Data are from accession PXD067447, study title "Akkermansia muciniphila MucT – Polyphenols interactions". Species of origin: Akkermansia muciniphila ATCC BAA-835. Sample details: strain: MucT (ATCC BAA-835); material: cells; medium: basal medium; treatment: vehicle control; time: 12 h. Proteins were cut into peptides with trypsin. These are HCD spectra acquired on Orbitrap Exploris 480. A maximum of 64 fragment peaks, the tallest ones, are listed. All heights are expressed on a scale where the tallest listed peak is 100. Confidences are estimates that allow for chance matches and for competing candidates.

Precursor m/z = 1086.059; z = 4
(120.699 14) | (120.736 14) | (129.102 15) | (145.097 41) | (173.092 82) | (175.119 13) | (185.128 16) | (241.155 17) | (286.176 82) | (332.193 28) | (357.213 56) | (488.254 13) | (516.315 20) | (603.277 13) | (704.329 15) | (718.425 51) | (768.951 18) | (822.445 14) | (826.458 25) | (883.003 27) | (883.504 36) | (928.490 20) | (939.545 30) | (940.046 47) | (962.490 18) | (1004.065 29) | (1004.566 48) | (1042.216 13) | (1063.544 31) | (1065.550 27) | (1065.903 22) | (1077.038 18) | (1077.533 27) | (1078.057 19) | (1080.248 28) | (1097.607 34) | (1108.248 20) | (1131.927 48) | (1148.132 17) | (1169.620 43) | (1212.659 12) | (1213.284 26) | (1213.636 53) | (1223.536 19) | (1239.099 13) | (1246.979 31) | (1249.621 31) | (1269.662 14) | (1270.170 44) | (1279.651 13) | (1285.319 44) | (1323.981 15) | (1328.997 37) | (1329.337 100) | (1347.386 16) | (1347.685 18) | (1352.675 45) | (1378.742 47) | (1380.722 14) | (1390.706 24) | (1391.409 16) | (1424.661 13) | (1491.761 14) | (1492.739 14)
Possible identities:
1. TAIAMDTMIAQAEQNRLAEEGKLPDHQPLYNIYVAIGQK (fairly confident)
Theoretical neutral mass: 4340.1933 Da
Share of listed intensity explained: 45%
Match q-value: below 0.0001
Source protein: ATP synthase subunit alpha (atpA, B2UNX6)
Location: 172-210
Protein's organism: Akkermansia muciniphila
Measured neutral mass: 4340.207 Da
Residues whose order the peaks leave open: T1-A2, A12-L23, P24-D25, H26-V34, A35-I36, G37-K39
Assignments: y3 (332.19) | y5 (516.32) | y14++ (822.45) | y16++ (928.49) | y28+++ (1065.55) | y29+++ (1108.25) | y30+++ (1131.93) | y31+++ (1169.62) | y32+++ (1213.28) | y33+++ (1246.98) | y34+++ (1285.32) | y35+++ (1329.00) | y36+++ (1352.68) | b2 (173.09) | b3 (286.18) | b4 (357.21) | b5 (488.25) | b6 (603.28) | b7 (704.33) | y1-H2O (129.10) | a2 (145.10) | y35+++ isotope (1329.34)
Probable second peptide in the scan: VKNIVRELNNEKVDILEWTEDPVTFVR, charge 3, m/z 1085.92; its peaks: y1 (175.12) | y6 (718.43) | y8 (962.49) | y9 (1063.54) | y10 (1249.62)